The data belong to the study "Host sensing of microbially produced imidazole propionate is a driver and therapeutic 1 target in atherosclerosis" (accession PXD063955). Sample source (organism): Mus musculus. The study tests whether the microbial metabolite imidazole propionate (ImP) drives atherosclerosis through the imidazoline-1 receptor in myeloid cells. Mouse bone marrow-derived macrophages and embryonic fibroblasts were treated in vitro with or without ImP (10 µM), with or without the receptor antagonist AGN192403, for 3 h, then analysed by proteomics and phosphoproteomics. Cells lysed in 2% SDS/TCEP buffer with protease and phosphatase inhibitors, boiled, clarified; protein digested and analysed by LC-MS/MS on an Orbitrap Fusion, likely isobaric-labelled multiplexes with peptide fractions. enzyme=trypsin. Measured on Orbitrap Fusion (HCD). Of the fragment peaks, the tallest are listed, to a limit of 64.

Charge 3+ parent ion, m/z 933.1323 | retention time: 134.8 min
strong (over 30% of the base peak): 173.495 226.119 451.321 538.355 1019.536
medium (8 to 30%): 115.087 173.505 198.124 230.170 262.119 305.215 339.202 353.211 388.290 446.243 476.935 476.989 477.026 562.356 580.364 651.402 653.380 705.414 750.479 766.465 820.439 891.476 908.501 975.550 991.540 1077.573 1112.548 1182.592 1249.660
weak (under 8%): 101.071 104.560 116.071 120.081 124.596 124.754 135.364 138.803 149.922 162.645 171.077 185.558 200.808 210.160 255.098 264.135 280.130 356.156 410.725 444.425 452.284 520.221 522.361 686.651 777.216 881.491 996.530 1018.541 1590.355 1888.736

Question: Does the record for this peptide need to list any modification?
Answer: Yes, it carries acetylation on the N-terminus, a TMTpro tag on K3 and a TMTpro tag on K19.

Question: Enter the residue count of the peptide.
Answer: 19 amino acid residues.

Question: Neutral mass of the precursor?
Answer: M = (m/z − 1.00728) × 3 = 2796.375 Da.

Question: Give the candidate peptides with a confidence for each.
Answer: (+42.01)-TEK(+304.21)DAQPQLEEADDDLDSK(+304.21) (near certain, 99%)

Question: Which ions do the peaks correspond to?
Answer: 451.321 (y1+), 538.355 (y2+), 653.380 (y3+), 766.465 (y4+), 881.491 (y5+), 996.530 (y6+), 1182.592 (y8+), 705.414 (b3+), 353.211 (b3++), 820.439 (b4+), 410.725 (b4++), 891.476 (b5+), 446.243 (b5++), 1019.536 (b6+), 255.098 (b2-H2O+), 116.071 (a1+), 991.540 (a6+), 339.202 (internal-PQL), 101.071 (immonium Q), 305.215 (whole tag)

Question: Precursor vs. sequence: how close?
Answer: The calculated m/z is 933.1339, so the error is -1.7 ppm.

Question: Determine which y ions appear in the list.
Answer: y1, y2, y3, y4, y5, y6 and y8.